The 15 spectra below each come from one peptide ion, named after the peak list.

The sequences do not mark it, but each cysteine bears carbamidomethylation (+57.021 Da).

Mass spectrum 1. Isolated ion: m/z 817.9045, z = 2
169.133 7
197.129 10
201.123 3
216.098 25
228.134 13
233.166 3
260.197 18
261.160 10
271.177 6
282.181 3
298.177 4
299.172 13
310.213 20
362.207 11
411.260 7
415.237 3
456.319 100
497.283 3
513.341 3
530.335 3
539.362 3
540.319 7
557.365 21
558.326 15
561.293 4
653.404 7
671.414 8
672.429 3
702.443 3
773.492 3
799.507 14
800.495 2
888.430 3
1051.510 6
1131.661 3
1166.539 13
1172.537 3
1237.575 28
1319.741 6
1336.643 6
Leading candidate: GGIAVADYNNVVEGEK - 90%
Modifications: none; Chemical formula: C70H111N19O26; Backbone bonds with an ion: 6 of 15; Observed mass: 1633.794 Da; Order not fixed by the main ion series: G1-I3, Y8-V11, V12-K16
Peak annotations: 228.134 b_3; 271.177 a_4; 299.172 b_4; 561.293 y_5; 1051.510 y_9; 1166.539 y_10; 1237.575 y_11; 1336.643 y_12

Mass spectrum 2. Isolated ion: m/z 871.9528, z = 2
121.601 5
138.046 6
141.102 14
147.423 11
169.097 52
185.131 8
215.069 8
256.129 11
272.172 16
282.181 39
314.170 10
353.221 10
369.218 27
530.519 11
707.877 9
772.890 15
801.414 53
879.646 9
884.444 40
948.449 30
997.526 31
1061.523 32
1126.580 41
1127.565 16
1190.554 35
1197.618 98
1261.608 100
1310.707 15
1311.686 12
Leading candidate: LSPALAELM[Oxidation]GETELPR - 90%
Modifications: oxidation on M9; Chemical formula: C75H127N19O26S; Backbone bonds with an ion: 7 of 15; Observed mass: 1741.891 Da; Order not fixed by the main ion series: L1-A4, G10-L14, P15-R16
Peak annotations: 256.129 internal SPA; 272.172 y_2; 282.181 internal PAL; 314.170 internal LAE; 353.221 internal PALA; 369.218 b_4; 801.414 y_7; 884.444 y_8-CH4SO; 948.449 y_8; 997.526 y_9-CH4SO; 1061.523 y_9; 1126.580 y_10-CH4SO; 1190.554 y_10; 1197.618 y_11-CH4SO; 1261.608 y_11

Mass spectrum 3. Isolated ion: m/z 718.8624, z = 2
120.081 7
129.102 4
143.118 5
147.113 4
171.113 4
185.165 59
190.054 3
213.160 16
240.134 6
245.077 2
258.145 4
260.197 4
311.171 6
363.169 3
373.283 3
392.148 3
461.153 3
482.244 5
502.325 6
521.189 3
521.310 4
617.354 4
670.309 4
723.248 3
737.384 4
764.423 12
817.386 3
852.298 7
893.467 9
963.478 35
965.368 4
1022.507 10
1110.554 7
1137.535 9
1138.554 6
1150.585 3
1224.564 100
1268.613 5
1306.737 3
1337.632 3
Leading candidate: VISDEEFDEILK - 99%
Modifications: none; Chemical formula: C64H101N13O24; Backbone bonds with an ion: 10 of 11; Observed mass: 1435.710 Da; Order not fixed by the main ion series: V1-I2
Peak annotations: 120.081 imm. F; 129.102 y_1-H2O; 147.113 y_1; 185.165 a_2; 213.160 b_2; 245.077 internal DE; 260.197 y_2; 373.283 y_3; 392.148 internal EFD; 461.153 internal SDEE; 502.325 y_4; 521.189 internal DEEF; 617.354 y_5; 764.423 y_6; 893.467 y_7; 1022.507 y_8; 1137.535 y_9; 1224.564 y_10

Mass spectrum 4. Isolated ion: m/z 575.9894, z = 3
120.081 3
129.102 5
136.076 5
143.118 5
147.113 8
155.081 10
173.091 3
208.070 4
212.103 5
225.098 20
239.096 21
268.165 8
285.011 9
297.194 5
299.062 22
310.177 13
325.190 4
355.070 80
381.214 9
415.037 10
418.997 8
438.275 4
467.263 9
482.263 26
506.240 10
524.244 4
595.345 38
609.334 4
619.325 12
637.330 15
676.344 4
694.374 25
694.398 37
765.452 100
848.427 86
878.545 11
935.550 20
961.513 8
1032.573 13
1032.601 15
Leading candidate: SHPTTIGPGIAVLTAYK - 99%
Modifications: none; Chemical formula: C79H128N20O23; Backbone bonds with an ion: 13 of 16; Observed mass: 1724.946 Da; Order not fixed by the main ion series: S1-H2, P3-T4, A11-V12
Peak annotations: 129.102 y_1-H2O; 136.076 imm. Y; 147.113 y_1; 155.081 internal GP; 173.091 internal TA; 212.103 b_4++; 225.098 b_2; 268.165 internal IGP; 310.177 y_2; 325.190 internal IGPG; 381.214 y_3; 482.263 y_4; 506.240 b_5-H2O; 524.244 b_5; 595.345 y_5; 609.334 a_6; 619.325 b_6-H2O; 637.330 b_6; 676.344 b_7-H2O; 694.398 y_14-NH3++; 765.452 y_7; 848.427 b_9; 878.545 y_8; 935.550 y_9; 961.513 b_10; 1032.601 y_10

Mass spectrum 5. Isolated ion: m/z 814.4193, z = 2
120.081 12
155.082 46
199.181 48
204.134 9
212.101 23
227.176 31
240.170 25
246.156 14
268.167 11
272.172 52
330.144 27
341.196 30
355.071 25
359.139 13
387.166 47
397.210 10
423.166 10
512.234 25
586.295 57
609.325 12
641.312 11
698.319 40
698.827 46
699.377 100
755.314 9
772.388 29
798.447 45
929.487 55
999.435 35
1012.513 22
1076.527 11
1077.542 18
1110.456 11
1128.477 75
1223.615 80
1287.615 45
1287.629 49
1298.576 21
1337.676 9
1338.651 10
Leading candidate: LINPNM[Oxidation]MVLGQEPR - 98%
Modifications: oxidation on M6; Chemical formula: C69H118N20O21S2; Backbone bonds with an ion: 8 of 13; Observed mass: 1626.824 Da; Order not fixed by the main ion series: P4-N5, G10-E12, P13-R14
Peak annotations: 199.181 a_2; 227.176 b_2; 272.172 y_2; 359.139 internal PNM[Oxidation]; 586.295 y_5; 699.377 y_6; 798.447 y_7; 929.487 y_8; 1076.527 y_9; 1223.615 y_11-CH4SO; 1287.615 y_11; 1338.651 b_12-H2O

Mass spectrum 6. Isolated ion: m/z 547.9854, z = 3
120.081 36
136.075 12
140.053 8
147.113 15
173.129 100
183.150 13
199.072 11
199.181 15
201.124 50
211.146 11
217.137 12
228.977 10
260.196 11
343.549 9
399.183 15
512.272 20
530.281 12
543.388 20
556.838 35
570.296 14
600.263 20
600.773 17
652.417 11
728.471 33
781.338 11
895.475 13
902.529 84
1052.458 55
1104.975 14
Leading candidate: TVESIPLSSNAGLIIK - 90%
Modifications: none; Chemical formula: C73H128N18O24; Backbone bonds with an ion: 7 of 15; Observed mass: 1640.934 Da; Order not fixed by the main ion series: T1-V2, E3-I5, P6-L7, N10-A11, G12-I14
Peak annotations: 147.113 y_1; 173.129 a_2; 183.150 internal IP-CO; 201.124 b_2; 211.146 internal IP; 260.196 y_2; 399.183 b_4-H2O; 512.272 b_5-H2O; 530.281 b_5; 543.388 y_5; 556.838 y_11++; 728.471 y_7; 902.529 y_9

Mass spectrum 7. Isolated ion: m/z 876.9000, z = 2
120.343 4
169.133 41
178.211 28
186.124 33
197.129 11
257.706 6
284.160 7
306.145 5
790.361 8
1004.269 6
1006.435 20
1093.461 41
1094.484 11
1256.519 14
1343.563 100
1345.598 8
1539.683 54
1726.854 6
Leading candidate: NVPVSYSTDEDEIER - 90%
Modifications: none; Chemical formula: C73H113N19O31; Backbone bonds with an ion: 6 of 14; Observed mass: 1751.785 Da; Order not fixed by the main ion series: N1-V2, P3-V4, T8-D9, E10-R15
Peak annotations: 169.133 internal VP-CO; 186.124 a_2; 197.129 internal VP; 284.160 internal PVS; 790.361 y_6; 1006.435 y_8; 1093.461 y_9; 1256.519 y_10; 1343.563 y_11; 1539.683 y_13

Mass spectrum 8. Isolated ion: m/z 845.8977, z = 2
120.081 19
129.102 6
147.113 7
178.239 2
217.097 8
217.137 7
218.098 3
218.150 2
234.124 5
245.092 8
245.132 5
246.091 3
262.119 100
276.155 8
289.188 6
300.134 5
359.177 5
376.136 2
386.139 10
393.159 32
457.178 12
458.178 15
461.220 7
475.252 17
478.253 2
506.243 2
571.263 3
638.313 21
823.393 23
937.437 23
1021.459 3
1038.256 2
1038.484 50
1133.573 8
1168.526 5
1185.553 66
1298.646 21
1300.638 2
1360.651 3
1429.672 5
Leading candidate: FNMLFTNGQYGEAAK - 99%
Modifications: none; Chemical formula: C76H111N19O23S; Backbone bonds with an ion: 11 of 14; Observed mass: 1689.781 Da; Order not fixed by the main ion series: F1-N2, G8-Q9, G11-E12
Peak annotations: 120.081 imm. F; 129.102 y_1-H2O; 147.113 y_1; 217.137 internal ML-CO; 218.098 internal NM-CO; 218.150 y_2; 234.124 a_2; 245.092 b_2-NH3; 245.132 internal ML; 246.091 internal NM; 262.119 b_2; 289.188 y_3; 359.177 internal NML; 376.136 b_3-NH3; 393.159 b_3; 475.252 y_5; 506.243 b_4; 638.313 y_6; 823.393 y_8; 937.437 y_9; 1021.459 y_10-NH3; 1038.484 y_10; 1168.526 y_11-NH3; 1185.553 y_11; 1298.646 y_12; 1429.672 y_13

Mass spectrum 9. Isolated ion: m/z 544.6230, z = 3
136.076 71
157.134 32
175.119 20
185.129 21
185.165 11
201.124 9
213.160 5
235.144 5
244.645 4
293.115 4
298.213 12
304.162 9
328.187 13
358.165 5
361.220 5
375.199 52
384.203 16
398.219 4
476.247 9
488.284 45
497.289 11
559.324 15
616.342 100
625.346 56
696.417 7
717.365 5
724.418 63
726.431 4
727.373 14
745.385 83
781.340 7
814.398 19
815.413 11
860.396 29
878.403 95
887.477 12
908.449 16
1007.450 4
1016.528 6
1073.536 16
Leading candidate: VFHLQVYEGALAER - 99%
Modifications: none; Chemical formula: C75H114N20O21; Backbone bonds with an ion: 11 of 13; Observed mass: 1630.847 Da; Order not fixed by the main ion series: V1-H3
Peak annotations: 136.076 imm. Y; 157.134 internal AL-CO; 175.119 y_1; 185.129 internal AL; 244.645 y_4++; 293.115 internal YE; 304.162 y_2; 375.199 y_3; 384.203 b_3; 398.219 internal FHL; 488.284 y_4; 497.289 b_4; 559.324 y_5; 616.342 y_6; 625.346 b_5; 696.417 a_6; 724.418 b_6; 727.373 y_7-H2O; 745.385 y_7; 887.477 b_7; 908.449 y_8; 1016.528 b_8; 1073.536 b_9

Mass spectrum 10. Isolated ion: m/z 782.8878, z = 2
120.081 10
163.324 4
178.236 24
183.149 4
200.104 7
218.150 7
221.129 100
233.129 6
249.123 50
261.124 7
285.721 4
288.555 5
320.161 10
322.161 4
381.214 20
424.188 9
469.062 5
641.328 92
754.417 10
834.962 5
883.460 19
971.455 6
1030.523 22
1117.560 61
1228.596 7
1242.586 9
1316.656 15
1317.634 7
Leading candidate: TFAQSFELPYYAK - 99%
Modifications: none; Chemical formula: C76H105N15O21; Backbone bonds with an ion: 9 of 12; Observed mass: 1563.761 Da; Order not fixed by the main ion series: T1-F2, P9-Y10, A12-K13
Peak annotations: 120.081 imm. F; 200.104 internal AQ; 218.150 y_2; 221.129 a_2; 233.129 internal PY-CO; 249.123 b_2; 261.124 internal PY; 320.161 b_3; 381.214 y_3; 424.188 internal PYY; 641.328 y_5; 754.417 y_6; 883.460 y_7; 1030.523 y_8; 1117.560 y_9; 1228.596 y_10-NH3; 1316.656 y_11

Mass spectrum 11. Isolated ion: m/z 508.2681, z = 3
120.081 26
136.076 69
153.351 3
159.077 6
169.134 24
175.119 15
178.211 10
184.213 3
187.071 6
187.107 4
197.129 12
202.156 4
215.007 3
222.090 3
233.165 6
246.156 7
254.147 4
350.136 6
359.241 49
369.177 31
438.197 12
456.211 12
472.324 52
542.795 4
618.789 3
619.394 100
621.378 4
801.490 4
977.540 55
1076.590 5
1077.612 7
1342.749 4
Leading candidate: DAYPVGDSVFLLAR - 99%
Modifications: none; Chemical formula: C70H107N17O21; Backbone bonds with an ion: 8 of 13; Observed mass: 1521.782 Da; Order not fixed by the main ion series: D1-A2, P4-V5, G6-V9
Peak annotations: 120.081 imm. F; 136.076 imm. Y; 159.077 a_2; 169.134 internal PV-CO; 175.119 y_1; 187.071 b_2; 187.107 internal SV; 197.129 internal PV; 246.156 y_2; 350.136 b_3; 359.241 y_3; 369.177 internal PVGD; 456.211 internal PVGDS; 472.324 y_4; 619.394 y_5; 977.540 y_9

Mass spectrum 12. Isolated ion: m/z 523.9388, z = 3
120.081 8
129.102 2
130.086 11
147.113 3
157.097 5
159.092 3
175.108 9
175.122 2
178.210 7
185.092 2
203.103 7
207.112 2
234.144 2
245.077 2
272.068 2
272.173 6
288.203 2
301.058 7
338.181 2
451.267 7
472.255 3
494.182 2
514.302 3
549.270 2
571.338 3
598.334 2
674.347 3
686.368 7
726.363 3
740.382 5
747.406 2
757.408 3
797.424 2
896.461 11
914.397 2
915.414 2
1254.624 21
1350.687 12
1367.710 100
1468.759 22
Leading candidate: TTLSRDPNSFLYR - 99%
Modifications: none; Chemical formula: C69H108N20O22; Backbone bonds with an ion: 8 of 12; Observed mass: 1568.795 Da; Order not fixed by the main ion series: S4-D6, P7-S9
Peak annotations: 120.081 imm. F; 175.108 a_2; 175.122 y_1; 185.092 b_2-H2O; 203.103 b_2; 338.181 y_2; 451.267 y_3; 472.255 internal LSRD; 598.334 y_4; 674.347 b_6; 726.363 y_12-NH3++; 896.461 y_7; 1254.624 y_10; 1350.687 y_11-NH3; 1367.710 y_11; 1468.759 y_12

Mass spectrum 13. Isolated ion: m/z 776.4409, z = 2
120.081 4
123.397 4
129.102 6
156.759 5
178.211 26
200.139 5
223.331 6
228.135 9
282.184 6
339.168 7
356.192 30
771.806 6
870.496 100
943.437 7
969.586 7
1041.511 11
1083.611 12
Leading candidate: INQINVPALLEEAK - 90%
Modifications: none; Chemical formula: C69H118N18O22; Backbone bonds with an ion: 4 of 13; Observed mass: 1550.867 Da; Order not fixed by the main ion series: I1-N2, N5-V6, P7-K14
Peak annotations: 129.102 y_1-H2O; 200.139 a_2; 228.135 b_2; 282.184 internal PAL; 339.168 b_3-NH3; 356.192 b_3; 870.496 y_8; 1083.611 y_10

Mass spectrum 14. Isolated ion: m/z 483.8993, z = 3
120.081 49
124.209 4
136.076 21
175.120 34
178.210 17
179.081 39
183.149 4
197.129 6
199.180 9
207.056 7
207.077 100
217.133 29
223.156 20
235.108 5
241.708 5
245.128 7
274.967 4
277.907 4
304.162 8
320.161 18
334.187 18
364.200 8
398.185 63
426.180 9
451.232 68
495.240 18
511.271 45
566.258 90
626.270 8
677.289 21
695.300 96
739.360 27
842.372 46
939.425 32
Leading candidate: LM[Oxidation]HIPFEDFER - 99%
Modifications: oxidation on M2; Chemical formula: C66H96N16O19S; Backbone bonds with an ion: 8 of 10; Observed mass: 1448.676 Da; Order not fixed by the main ion series: L1-H3
Peak annotations: 120.081 imm. F; 175.120 y_1; 197.129 b_2-CH4SO; 217.133 internal PF-CO; 245.128 internal PF; 304.162 y_2; 334.187 b_3-CH4SO; 398.185 b_3; 451.232 y_3; 495.240 internal M[Oxidation]HIP; 511.271 b_4; 566.258 y_4; 677.289 y_5-H2O; 695.300 y_5; 842.372 y_6; 939.425 y_7

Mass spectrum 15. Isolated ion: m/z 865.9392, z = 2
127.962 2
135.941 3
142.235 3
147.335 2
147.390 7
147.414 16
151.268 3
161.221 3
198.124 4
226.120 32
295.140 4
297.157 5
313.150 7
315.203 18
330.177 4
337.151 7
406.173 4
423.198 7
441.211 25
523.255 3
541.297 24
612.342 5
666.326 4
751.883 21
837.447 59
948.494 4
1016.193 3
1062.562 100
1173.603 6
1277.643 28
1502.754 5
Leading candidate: VEPQSQPQPQAPEPAK - 90%
Modifications: none; Chemical formula: C75H119N21O26; Backbone bonds with an ion: 7 of 15; Observed mass: 1729.864 Da; Order not fixed by the main ion series: V1-E2, P3-Q4, S5-Q6, P7-Q8, P9-Q10, P12-E13, P14-K16
Peak annotations: 198.124 internal PQ-CO; 226.120 internal PQ; 295.140 internal PQS-H2O; 297.157 internal PQA; 313.150 internal PQS; 315.203 y_3; 441.211 internal PQSQ; 523.255 b_5-H2O; 541.297 y_5; 612.342 y_6; 751.883 y_14++; 837.447 y_8; 948.494 y_9-NH3; 1062.562 y_10; 1173.603 y_11-NH3; 1277.643 y_12; 1502.754 y_14

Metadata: The study's record names Spodoptera frugiperda and Trichoplusia ni. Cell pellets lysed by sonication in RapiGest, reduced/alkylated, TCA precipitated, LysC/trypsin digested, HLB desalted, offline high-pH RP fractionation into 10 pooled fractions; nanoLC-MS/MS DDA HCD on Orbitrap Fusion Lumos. Protein digestion was performed with trypsin. Charge deconvolution was applied to those fragments whose charge was readable.